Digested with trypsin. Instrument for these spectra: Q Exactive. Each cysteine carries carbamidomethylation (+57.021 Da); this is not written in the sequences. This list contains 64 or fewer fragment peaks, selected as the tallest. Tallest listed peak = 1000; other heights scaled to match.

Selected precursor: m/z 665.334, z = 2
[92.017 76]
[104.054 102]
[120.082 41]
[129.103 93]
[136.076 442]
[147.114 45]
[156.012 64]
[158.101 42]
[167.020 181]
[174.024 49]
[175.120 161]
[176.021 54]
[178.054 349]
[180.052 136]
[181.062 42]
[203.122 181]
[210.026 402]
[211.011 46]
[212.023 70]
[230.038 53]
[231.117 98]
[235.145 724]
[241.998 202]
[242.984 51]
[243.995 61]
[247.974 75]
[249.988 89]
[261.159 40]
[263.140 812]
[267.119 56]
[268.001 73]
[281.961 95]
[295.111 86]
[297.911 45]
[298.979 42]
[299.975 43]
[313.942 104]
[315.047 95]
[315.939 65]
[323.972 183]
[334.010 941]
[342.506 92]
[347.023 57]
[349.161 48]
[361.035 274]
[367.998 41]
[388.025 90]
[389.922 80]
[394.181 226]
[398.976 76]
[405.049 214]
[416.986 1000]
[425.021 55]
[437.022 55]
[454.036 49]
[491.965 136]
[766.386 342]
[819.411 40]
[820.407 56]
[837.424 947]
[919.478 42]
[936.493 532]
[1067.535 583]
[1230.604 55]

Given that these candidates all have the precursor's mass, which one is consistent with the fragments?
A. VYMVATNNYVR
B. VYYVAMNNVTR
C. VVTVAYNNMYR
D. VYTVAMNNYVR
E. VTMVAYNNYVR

Answer: A

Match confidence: 0.99
Explained peaks: 175.120 = y1; 766.386 = y6; 837.424 = y7; 936.493 = y8; 1067.535 = y9; 1230.604 = y10; 263.140 = b2; 394.181 = b3; 819.411 = y7-H2O; 235.145 = a2; 203.122 = internal-MV-CO; 231.117 = internal-MV; 267.119 = internal-YM-CO; 295.111 = internal-YM; 104.054 = Imm-M; 136.076 = Imm-Y